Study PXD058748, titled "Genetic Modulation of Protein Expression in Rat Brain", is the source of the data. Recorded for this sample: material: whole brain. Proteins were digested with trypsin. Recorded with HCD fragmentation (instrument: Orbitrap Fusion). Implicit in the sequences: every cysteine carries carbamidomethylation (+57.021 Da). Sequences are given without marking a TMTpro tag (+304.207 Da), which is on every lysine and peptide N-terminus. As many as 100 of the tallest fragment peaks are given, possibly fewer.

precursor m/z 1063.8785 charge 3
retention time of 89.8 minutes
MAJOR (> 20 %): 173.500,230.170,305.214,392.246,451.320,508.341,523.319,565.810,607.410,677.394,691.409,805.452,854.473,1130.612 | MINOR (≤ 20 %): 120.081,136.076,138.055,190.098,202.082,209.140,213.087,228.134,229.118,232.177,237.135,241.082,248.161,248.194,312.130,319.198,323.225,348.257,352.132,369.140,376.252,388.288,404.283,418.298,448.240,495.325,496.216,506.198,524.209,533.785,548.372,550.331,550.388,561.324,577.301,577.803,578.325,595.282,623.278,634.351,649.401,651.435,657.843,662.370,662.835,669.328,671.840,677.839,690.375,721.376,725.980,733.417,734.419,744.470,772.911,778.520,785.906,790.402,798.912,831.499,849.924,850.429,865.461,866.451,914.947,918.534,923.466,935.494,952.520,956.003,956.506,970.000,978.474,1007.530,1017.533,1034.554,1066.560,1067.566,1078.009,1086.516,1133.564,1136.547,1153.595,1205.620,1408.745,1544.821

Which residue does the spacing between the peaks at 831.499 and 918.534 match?
Spacing 87.035 -> serine (S), residue mass 87.032.

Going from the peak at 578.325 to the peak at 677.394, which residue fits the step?
That is a gap of 99.069, so it matches valine (V) (residue mass 99.068).

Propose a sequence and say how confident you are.
SWVQFNSNSQLMYGLPDSSHVGK
Match probability: 99%
Other contenders: n/a

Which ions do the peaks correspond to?
120.081,immonium F
136.076,immonium Y
305.214,intact tag
312.130,internal SSH
352.132,internal MYG
392.246,b1+
451.320,y1+
508.341,y2+
524.209,internal PDSSH
550.331,a2+
565.810,y8++
578.325,b2+
607.410,y3+
623.278,internal PDSSHV
649.401,a3+
677.394,b3+
744.470,y4+
805.452,b4+
831.499,y5+
918.534,y6+
935.494,b5-NH3+
952.520,b5+
1066.560,b6+
1067.566,b6+ 13C
1130.612,y8+
1153.595,b7+

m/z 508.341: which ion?
m/z 508.341 is identified as y2+, representing the last 2 residues (GK), charge 1+.